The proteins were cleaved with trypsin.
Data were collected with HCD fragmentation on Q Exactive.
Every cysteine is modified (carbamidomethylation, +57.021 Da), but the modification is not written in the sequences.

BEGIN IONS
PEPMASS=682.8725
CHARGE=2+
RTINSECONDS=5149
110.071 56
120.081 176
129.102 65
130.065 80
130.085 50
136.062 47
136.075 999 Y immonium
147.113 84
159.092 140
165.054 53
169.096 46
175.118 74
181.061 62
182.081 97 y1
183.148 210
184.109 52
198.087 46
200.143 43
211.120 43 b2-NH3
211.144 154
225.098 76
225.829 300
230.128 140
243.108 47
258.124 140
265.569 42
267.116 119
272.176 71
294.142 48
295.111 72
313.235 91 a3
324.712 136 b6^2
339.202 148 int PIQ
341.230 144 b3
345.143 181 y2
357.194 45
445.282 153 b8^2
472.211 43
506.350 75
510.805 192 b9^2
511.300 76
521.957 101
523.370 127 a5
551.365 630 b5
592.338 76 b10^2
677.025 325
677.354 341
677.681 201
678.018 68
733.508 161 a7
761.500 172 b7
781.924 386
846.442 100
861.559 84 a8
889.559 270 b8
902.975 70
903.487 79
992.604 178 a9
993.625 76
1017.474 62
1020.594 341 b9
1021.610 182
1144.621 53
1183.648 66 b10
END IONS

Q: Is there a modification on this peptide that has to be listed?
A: No.

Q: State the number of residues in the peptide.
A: Number of residues: 11.

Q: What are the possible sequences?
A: RAIPLPIQMYY
Est. probability: 99%